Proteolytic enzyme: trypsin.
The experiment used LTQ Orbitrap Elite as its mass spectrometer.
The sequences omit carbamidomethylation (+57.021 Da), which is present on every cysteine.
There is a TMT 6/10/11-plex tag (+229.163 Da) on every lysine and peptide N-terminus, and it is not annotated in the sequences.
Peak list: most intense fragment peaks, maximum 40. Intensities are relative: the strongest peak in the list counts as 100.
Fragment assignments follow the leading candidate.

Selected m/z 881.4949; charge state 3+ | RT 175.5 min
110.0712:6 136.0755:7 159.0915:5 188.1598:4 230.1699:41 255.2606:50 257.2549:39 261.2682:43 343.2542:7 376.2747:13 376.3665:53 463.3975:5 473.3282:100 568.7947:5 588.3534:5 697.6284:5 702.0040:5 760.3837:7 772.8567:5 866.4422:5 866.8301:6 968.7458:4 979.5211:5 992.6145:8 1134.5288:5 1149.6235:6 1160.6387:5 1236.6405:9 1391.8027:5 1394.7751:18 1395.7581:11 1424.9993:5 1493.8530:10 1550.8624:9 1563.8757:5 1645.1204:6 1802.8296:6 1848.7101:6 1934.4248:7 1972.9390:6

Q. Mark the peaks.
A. 136.0755 (imm Y), 159.0915 (imm W), 230.1699 (whole tag), 343.2542 (b1), 376.2747 (y1), 473.3282 (y2), 588.3534 (y3), 866.4422 (y5), 979.5211 (y6), 992.6145 (b4), 1149.6235 (y8), 1394.7751 (b7), 1493.8530 (b8), 1550.8624 (b9)

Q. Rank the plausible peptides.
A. IKYEWTDVGILDYDPK - 0.99

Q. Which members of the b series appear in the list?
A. b1, b4, b7, b8 and b9.

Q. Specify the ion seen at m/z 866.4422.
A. m/z 866.4422 represents y5, namely the last 5 residues (DYDPK), charge 1+.

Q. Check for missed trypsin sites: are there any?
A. Cleavage did not occur after K2; the total is 1.

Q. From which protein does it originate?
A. Dynein heavy chain, axonemal (MGAL_10B021049, A0A8B6GFB5), residues 242 to 257; the same sequence is also encoded elsewhere (other genes: 1).